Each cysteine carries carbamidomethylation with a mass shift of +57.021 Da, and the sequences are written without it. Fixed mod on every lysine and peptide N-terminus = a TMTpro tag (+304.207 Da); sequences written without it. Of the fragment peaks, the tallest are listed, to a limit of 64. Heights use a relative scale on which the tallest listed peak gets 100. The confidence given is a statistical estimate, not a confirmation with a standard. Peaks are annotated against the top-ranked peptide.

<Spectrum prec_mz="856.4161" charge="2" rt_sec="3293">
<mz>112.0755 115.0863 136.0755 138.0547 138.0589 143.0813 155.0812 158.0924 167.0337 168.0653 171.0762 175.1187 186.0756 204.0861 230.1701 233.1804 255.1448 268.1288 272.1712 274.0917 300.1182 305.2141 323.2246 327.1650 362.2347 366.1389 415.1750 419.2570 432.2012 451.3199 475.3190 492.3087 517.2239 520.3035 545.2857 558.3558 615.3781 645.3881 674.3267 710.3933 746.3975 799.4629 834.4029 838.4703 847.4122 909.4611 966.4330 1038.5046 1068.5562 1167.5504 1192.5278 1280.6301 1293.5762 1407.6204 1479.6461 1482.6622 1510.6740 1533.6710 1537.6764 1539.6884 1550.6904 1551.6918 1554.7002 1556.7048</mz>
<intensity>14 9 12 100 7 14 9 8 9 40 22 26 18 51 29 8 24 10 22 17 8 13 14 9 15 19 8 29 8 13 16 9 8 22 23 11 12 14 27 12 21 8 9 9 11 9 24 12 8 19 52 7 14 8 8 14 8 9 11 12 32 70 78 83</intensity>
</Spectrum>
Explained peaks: 175.1187: y1 +R; 272.1712: y2 +P; 432.2012: y3 +C; 545.2857: y4 +L; 674.3267: y5 +E; 966.4330: y7 +YE; 1192.5278: y9 +PE; 1293.5762: y10 +T; 419.2570: b1 +N; 520.3035: b2 +T; 746.3975: b4 +PE; 909.4611: b5 +Y; 1038.5046: b6 +E; 1167.5504: b7 +E; 1280.6301: b8 +L; 158.0924: y1-17; 255.1448: y2-17; 415.1750: y3-17; 492.3087: a2; 847.4122: parent-18^2+; 136.0755: immonium Y; 305.2141: cleaved tag
Ranking:
- NTPEYEELCPR: very high, 99%
PTMs: only the fixed ones; Formula: C67[13C]7H115N17[15N]2O25S; Calculated mass: 1710.8208 Da; Error: -1.8 ppm; Intensity explained: 31%; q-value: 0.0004; From protein: Fibrillin-1 (FBN1, P35555); Protein's organism: Homo sapiens; Neutral mass: 1710.818 Da

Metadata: Taxon: Homo sapiens. Digest: trypsin. For these measurements the instrument was Orbitrap Exploris 480 and fragmentation was done by HCD.